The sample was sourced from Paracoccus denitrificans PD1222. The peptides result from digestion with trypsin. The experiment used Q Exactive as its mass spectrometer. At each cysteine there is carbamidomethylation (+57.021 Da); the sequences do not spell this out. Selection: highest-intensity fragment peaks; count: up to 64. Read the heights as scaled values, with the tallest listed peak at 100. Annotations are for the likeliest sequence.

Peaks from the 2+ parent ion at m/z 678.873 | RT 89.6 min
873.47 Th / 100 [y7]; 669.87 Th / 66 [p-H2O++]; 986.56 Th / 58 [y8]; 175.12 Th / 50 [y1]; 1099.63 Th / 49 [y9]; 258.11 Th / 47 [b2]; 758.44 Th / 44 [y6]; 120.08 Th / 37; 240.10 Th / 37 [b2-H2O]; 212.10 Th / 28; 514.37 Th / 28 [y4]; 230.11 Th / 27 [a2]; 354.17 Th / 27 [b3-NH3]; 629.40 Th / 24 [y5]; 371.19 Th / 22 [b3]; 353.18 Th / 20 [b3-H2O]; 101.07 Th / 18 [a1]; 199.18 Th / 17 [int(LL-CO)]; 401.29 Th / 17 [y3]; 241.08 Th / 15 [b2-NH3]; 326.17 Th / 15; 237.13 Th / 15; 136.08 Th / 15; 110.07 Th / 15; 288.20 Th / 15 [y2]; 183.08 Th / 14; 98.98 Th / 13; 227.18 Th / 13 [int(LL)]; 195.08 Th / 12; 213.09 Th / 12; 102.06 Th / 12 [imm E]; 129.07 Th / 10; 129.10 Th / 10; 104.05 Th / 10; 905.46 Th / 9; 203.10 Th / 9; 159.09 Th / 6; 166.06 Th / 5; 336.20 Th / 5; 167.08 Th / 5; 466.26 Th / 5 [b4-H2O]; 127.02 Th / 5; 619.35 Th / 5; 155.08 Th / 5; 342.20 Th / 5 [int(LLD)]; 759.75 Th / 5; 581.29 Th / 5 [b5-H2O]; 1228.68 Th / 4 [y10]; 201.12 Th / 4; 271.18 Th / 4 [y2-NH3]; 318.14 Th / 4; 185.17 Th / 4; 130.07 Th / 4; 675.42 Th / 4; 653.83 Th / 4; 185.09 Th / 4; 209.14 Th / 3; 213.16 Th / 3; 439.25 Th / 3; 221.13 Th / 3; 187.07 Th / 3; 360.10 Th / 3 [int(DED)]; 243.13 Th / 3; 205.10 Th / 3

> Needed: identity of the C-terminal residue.
Arginine (R).

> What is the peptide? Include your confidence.
QELLDEDILLR (confidence 99%)

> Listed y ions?
y1, y2, y3, y4, y5, y6, y7, y8, y9 and y10.

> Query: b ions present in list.
b2 and b3.